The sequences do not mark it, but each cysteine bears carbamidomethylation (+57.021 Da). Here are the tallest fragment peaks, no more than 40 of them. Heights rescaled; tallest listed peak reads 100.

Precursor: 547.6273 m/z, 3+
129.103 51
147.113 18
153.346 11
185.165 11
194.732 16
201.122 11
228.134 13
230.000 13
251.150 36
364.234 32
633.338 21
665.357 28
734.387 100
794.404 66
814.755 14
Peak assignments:
y1 +K: 147.11
y5: 633.34
y6 +T: 734.39
b2 +HL: 251.15
b3 +L: 364.23
b6 +VSD: 665.36
b7 +E: 794.40
y1-H2O: 129.10
int(VQ): 228.13
Peptide: HLLVSDEITCVQVK [very high, 99%]
PTMs: only the fixed ones
Calculated monoisotopic mass: 1639.8603 Da
Mass error: -0.2 ppm
Backbone bonds with an ion: 7 of 13
Organism: Nitrososphaera viennensis
Precursor neutral mass: 1639.860 Da

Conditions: The sample comes from Nitrososphaera viennensis EN76. The sample: strain: EN76; material: cells; treatment: copper limitation (TETA chelator); time: 13 days; extract: TRIzol protein extract. Enzymatic digestion was performed using trypsin. Spectra from Q Exactive Plus. The software merged each recognised isotope cluster into one peak at charge 1.